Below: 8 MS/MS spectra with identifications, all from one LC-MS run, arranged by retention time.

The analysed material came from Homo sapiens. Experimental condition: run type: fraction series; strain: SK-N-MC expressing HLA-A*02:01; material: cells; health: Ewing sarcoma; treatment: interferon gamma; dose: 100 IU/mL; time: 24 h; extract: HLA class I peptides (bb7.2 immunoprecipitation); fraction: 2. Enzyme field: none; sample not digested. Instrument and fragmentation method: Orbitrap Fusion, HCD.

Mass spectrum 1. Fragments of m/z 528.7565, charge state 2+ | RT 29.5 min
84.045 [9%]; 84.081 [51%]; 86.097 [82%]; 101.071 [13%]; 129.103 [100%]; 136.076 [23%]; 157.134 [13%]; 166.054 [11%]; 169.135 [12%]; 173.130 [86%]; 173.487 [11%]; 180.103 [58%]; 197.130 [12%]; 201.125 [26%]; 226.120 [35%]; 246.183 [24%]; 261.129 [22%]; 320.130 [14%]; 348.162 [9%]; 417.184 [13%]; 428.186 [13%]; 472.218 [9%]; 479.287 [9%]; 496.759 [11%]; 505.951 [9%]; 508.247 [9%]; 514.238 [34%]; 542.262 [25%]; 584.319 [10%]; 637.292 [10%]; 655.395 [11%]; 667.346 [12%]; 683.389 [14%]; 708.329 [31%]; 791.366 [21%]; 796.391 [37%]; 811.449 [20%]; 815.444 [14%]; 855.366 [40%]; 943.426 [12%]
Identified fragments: 84.045 (imm(E-H2O)), 84.081 (imm(K-NH3)), 86.097 (imm(L/I)), 136.076 (imm(Y)), 197.130 (b2-CH4SO), 246.183 (y2), 261.129 (b2), 472.218 (y8 2+), 496.759 (prec-CH4SO 2+), 667.346 (y6), 796.391 (y7), 943.426 (y8)
Putative peptide: LM[Oxidation]EGSYNKV (99%)

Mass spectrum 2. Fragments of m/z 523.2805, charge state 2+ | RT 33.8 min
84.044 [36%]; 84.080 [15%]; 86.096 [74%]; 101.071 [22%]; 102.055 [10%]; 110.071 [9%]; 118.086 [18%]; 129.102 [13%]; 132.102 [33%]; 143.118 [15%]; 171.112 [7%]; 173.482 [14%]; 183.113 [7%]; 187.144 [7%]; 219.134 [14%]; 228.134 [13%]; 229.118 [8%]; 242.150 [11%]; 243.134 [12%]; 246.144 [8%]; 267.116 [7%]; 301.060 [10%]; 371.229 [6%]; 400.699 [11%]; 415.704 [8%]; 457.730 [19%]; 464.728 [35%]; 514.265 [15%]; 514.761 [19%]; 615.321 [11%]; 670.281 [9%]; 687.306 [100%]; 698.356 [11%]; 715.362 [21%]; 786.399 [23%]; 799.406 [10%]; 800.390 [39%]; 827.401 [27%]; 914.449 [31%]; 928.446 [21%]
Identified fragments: 84.044 (imm(E-H2O)), 84.080 (imm(K-NH3)), 86.096 (imm(L/I)), 101.071 (imm(Q)), 102.055 (imm(E)), 132.102 (y1), 242.150 (y2-H2O), 243.134 (y2-NH3), 371.229 (b3), 457.730 (b8 2+), 514.761 (prec-NH3 2+), 715.362 (b6), 786.399 (b7), 914.449 (b8)
Putative peptide: KLEQSEAQL (98%)

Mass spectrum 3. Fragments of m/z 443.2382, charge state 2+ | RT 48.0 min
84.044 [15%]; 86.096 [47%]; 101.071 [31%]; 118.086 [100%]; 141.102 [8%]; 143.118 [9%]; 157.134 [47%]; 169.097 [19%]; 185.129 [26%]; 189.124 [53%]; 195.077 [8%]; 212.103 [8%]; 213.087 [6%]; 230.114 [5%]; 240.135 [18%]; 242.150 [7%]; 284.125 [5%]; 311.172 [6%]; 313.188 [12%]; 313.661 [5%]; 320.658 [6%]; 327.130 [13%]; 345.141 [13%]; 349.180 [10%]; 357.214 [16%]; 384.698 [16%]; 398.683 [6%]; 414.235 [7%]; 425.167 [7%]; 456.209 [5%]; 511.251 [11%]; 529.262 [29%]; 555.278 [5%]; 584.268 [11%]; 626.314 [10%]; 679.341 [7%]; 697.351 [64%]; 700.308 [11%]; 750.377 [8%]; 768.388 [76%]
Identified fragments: 84.044 (imm(Q-NH3)), 86.096 (imm(L/I)), 101.071 (imm(Q)), 118.086 (y1), 141.102 (internal PA-CO), 157.134 (a2), 169.097 (internal PA), 185.129 (b2), 189.124 (y2), 212.103 (internal QT-H2O), 213.087 (internal DP), 230.114 (internal QT), 240.135 (internal PAA), 242.150 (y3-H2O), 284.125 (internal DPA), 313.188 (b3), 327.130 (internal QTD-H2O), 345.141 (internal QTD), 357.214 (y4), 414.235 (b4), 511.251 (b5-H2O), 529.262 (b5), 555.278 (y6-H2O), 626.314 (b6), 679.341 (b7-H2O), 697.351 (b7), 750.377 (b8-H2O), 768.388 (b8)
Putative peptide: ALQTDPAAV (99%)

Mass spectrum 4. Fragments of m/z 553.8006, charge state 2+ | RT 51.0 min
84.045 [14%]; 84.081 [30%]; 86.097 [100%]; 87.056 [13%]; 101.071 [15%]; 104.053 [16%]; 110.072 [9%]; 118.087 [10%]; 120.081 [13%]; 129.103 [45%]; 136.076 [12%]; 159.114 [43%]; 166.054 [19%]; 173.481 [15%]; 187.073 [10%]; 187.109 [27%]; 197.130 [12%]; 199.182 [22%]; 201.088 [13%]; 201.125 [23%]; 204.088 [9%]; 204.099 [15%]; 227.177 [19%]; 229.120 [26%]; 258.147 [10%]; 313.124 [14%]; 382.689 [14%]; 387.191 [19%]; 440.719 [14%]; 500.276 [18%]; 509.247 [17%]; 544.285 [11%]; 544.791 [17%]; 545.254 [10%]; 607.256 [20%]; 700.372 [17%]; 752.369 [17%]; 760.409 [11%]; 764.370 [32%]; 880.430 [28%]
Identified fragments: 84.045 (imm(Q-NH3)), 84.081 (imm(K-NH3)), 86.097 (imm(L/I)), 101.071 (imm(Q)), 104.053 (imm(M)), 120.081 (imm(F)), 166.054 (y1), 199.182 (a2), 227.177 (b2), 313.124 (y2), 440.719 (y7 2+), 509.247 (y4), 752.369 (y6), 880.430 (y7)
Putative peptide: ILQDKPVFM[Oxidation] (99%)
Probable second peptide in the scan: SVAEINGTMNA [z=2] - 187.109 (b2), 204.099 (y2), 258.147 (b3), 387.191 (b4), 500.276 (b5), 607.256 (y6)

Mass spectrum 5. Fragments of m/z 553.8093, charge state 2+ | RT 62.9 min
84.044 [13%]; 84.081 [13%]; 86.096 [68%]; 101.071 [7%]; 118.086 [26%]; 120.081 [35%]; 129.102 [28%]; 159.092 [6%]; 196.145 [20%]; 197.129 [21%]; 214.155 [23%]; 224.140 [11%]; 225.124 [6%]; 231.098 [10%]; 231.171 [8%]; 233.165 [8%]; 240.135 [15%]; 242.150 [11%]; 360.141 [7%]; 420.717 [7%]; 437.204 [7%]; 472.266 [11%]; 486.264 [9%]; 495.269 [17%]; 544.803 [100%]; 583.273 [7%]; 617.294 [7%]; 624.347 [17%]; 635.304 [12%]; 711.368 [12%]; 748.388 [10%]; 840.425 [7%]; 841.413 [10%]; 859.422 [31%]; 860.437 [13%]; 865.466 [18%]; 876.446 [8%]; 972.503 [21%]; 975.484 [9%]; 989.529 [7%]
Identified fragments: 84.044 (imm(E-H2O)), 84.081 (imm(K-NH3)), 86.096 (imm(L/I)), 101.071 (a1), 118.086 (y1), 120.081 (imm(F)), 214.155 (a2), 224.140 (b2-H2O), 225.124 (b2-NH3), 231.098 (internal TE), 231.171 (y2), 242.150 (b2), 360.141 (internal TEE), 486.264 (b8-H2O 2+), 495.269 (b8 2+), 544.803 (prec-H2O 2+), 583.273 (b5-H2O), 711.368 (b6-H2O), 859.422 (b7-NH3), 865.466 (y7), 876.446 (b7), 972.503 (b8-NH3), 989.529 (b8)
Putative peptide: QLTEEKFIV (90%)

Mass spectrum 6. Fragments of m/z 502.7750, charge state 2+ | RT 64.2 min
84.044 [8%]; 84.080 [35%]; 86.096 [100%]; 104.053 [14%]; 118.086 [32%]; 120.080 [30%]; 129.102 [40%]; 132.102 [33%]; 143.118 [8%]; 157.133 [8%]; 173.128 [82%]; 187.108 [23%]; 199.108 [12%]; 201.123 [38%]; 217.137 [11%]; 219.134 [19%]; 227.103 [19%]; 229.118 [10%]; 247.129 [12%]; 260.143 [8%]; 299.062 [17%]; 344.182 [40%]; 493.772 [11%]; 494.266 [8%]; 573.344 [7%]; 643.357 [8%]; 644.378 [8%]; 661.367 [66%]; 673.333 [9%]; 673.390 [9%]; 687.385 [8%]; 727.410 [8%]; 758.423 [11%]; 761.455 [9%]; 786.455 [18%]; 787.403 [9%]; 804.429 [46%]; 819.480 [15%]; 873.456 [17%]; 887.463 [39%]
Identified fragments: 84.080 (imm(K-NH3)), 86.096 (imm(L/I)), 104.053 (imm(M)), 132.102 (y1), 173.128 (a2), 201.123 (b2), 229.118 (y2-H2O), 247.129 (y2), 260.143 (internal MK), 493.772 (prec-H2O 2+), 494.266 (prec-NH3 2+), 573.344 (b5), 644.378 (b6), 673.390 (y6), 758.423 (b7), 787.403 (y7-NH3), 804.429 (y7), 873.456 (b8)
Putative peptide: SLMKIANDI (99%)

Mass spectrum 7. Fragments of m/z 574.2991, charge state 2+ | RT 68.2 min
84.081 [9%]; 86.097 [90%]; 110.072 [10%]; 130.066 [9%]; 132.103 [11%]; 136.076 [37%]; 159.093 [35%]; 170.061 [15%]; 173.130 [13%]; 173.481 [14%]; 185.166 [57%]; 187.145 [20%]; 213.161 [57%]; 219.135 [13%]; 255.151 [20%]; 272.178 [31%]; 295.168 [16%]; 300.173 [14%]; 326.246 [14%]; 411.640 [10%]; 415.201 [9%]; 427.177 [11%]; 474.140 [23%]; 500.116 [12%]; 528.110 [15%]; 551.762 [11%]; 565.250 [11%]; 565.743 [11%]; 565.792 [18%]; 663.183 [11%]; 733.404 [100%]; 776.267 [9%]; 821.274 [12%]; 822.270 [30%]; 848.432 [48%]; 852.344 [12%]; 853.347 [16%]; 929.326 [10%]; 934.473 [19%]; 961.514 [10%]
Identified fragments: 86.097 (imm(L/I)), 136.076 (imm(Y)), 159.093 (imm(W)), 272.178 (a2), 300.173 (b2), 415.201 (b3), 565.792 (prec-NH3 2+), 733.404 (y6), 848.432 (y7), 961.514 (y8)
Putative peptide: WLDPNLRYA (90%)

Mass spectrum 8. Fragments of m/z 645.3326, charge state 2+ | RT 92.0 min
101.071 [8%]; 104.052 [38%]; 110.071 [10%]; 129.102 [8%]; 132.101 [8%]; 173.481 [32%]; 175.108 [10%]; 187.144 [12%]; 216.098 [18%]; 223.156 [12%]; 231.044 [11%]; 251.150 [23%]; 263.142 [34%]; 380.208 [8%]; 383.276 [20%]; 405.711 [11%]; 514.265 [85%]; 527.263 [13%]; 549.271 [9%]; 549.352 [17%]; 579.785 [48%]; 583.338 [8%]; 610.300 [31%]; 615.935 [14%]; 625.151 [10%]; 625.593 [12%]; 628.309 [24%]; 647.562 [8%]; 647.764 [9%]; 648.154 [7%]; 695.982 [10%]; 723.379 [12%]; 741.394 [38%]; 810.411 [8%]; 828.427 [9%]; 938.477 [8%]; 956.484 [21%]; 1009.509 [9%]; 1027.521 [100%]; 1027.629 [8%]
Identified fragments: 101.071 (imm(Q)), 104.052 (imm(M)), 110.071 (imm(H)), 132.101 (y1), 216.098 (internal SQ), 223.156 (a2), 251.150 (b2), 263.142 (y2), 380.208 (b3-H2O), 405.711 (b7-H2O 2+), 514.265 (b9 2+), 527.263 (b4), 549.271 (y5), 579.785 (b10 2+), 610.300 (b5-H2O), 628.309 (b5), 723.379 (b6-H2O), 741.394 (b6), 810.411 (b7-H2O), 828.427 (b7), 938.477 (b8-H2O), 956.484 (b8), 1009.509 (b9-H2O), 1027.521 (b9)
Putative peptide: HLFETISQAML (99%)